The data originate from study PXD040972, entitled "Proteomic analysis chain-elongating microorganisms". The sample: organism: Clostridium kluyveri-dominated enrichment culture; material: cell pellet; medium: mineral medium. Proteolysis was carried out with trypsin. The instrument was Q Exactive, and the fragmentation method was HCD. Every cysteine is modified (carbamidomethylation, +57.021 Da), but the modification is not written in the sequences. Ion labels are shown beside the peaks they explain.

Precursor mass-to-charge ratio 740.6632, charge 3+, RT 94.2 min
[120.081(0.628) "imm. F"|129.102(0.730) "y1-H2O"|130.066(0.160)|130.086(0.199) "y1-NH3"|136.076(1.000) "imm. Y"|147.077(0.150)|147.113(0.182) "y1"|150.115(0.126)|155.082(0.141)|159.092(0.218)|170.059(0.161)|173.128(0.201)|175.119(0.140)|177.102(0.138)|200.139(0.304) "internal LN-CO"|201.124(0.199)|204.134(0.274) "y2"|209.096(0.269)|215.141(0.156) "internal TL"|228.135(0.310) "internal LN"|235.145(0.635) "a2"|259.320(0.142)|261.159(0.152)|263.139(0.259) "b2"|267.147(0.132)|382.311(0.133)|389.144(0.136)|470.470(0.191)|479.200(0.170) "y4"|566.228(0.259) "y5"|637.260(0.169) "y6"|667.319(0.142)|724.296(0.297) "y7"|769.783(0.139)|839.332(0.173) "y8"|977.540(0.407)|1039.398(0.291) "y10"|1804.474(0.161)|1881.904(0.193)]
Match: VYASDFTLNGIEADSASCDGK
Chance of being right: 90%
Formula: C93H142N24O37S; Theoretical neutral mass: 2218.9688 Da; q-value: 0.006; Observed mass: 2218.968 Da